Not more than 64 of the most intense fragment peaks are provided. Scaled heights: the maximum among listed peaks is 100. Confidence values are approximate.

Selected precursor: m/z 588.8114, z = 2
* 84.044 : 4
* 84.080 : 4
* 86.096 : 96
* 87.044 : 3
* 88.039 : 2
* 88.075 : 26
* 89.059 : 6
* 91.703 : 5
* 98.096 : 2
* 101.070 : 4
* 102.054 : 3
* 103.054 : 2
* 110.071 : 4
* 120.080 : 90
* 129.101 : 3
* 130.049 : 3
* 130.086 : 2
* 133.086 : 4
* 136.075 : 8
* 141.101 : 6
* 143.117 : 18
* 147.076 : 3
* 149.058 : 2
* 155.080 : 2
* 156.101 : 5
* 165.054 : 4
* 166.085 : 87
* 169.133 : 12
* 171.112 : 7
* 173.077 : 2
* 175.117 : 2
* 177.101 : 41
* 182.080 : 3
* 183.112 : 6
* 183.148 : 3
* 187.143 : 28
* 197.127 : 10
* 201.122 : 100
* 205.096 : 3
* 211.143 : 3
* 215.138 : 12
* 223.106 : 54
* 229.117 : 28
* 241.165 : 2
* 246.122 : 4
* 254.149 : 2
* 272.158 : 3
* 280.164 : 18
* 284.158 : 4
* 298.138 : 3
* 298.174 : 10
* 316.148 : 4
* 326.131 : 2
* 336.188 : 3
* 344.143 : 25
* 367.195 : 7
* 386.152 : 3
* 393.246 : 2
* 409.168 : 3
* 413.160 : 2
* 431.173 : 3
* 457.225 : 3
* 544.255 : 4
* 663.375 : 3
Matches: {"DIDLSPVTIGF": "very strong, 99%"}
PTMs: none; Molecular formula: C54H85N11O18; Calculated mass: 1175.6074 Da; Precursor error: +0.7 ppm; Bonds covered: 7 of 10; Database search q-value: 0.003; Specificity: one end was not made by the enzyme
Annotation: 86.096 imm(L/I) | 88.039 a1 | 120.080 imm(F) | 143.117 int(IG-CO) | 166.085 y1 | 169.133 int(PV-CO) | 171.112 int(IG) | 187.143 int(TI-CO) | 197.127 int(PV) | 201.122 a2 | 205.096 y2-H2O | 215.138 int(TI) | 223.106 y2 | 229.117 b2 | 254.149 int(TIG-H2O) | 272.158 int(TIG) | 280.164 int(LSP-H2O) | 284.158 int(SPV) | 298.174 int(LSP) | 316.148 a3 | 326.131 b3-H2O | 336.188 y3 | 344.143 b3 | 457.225 b4 | 544.255 b5

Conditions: Proteins were subjected to digestion with trypsin. Fragmentation method: HCD.